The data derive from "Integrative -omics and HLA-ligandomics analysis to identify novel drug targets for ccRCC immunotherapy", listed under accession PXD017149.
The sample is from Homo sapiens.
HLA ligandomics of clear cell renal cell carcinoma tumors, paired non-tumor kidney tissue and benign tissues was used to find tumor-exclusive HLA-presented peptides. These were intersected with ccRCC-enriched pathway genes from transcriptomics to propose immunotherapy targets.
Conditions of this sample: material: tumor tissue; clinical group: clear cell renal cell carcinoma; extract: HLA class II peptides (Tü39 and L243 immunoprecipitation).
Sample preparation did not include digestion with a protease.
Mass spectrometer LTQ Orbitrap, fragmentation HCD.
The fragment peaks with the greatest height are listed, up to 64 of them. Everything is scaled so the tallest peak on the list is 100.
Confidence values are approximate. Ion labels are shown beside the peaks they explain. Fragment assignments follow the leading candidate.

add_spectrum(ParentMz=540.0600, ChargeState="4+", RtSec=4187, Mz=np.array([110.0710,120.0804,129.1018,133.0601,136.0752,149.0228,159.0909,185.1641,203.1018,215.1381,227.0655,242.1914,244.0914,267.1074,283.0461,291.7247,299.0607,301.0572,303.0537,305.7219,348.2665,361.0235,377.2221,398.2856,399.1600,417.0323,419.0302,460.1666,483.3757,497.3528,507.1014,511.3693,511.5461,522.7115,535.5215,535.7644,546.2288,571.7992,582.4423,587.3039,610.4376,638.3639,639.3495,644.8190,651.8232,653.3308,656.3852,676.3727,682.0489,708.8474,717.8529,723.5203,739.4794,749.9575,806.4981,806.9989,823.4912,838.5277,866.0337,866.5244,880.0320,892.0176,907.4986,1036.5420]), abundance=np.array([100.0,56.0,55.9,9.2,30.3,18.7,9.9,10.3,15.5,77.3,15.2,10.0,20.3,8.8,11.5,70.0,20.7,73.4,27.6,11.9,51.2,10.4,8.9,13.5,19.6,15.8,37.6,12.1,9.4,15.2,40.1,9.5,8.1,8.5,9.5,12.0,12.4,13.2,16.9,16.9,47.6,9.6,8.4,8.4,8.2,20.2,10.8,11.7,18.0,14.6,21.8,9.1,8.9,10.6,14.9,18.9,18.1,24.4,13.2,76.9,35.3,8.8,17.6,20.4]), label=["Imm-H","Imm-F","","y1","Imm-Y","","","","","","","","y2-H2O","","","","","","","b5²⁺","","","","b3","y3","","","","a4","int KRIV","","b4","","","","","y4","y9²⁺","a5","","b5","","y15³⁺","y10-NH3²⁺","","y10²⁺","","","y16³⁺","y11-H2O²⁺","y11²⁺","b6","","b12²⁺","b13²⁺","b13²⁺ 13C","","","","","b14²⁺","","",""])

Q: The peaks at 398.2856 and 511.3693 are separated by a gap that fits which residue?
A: The interval measures 113.0837 and matches leucine or isoleucine (L/I), residue mass 113.0841.

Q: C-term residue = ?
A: Asparagine, N.

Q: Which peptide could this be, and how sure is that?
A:
#1 LKRIVIEYVDRIIFHEN	high

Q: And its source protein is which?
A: Complement factor I (CFI, P05156), residues 404 to 420.

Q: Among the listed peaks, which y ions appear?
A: y1, y3, y4, y9, y10, y11, y15 and y16.

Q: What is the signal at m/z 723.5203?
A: Identity of m/z 723.5203: b6 - the first 6 residues (LKRIVI), charge 1+.